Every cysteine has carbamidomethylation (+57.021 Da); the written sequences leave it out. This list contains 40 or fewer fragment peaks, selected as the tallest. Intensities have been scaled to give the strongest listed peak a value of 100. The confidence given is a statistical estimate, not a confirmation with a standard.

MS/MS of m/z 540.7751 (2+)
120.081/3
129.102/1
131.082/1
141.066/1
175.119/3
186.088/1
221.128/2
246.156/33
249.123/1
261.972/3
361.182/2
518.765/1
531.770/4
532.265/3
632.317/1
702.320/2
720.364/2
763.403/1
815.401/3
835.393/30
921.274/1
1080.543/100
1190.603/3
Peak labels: 175.119 is y1, 246.156 is y2, 361.182 is y3, 531.770 is precursor-H2O++, 532.265 is precursor-NH3++, 720.364 is b6, 835.393 is b7, 1080.543 is precursor
Proposed sequence: YSRELADAR, 0.90
Chemical formula: C45H73N15O16
Theoretical neutral mass: 1079.5360 Da
Mass error: -0.3 ppm
Matched intensity: 87%
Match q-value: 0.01
Precursor neutral mass: 1079.536 Da
Stretches of unproven order: Y1-A6

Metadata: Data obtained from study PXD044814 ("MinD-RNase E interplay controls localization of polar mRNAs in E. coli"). Biological source: Escherichia coli. The sample: strain: chi1488 (minicell-producing); material: minicells (cell poles); extract: anti-GFP pull-down of MS2-GFP-bound RNA, on-bead tryptic digest. For digestion, trypsin was used. Instrument: Q Exactive Plus. Charge deconvolution was applied to those fragments whose charge was readable.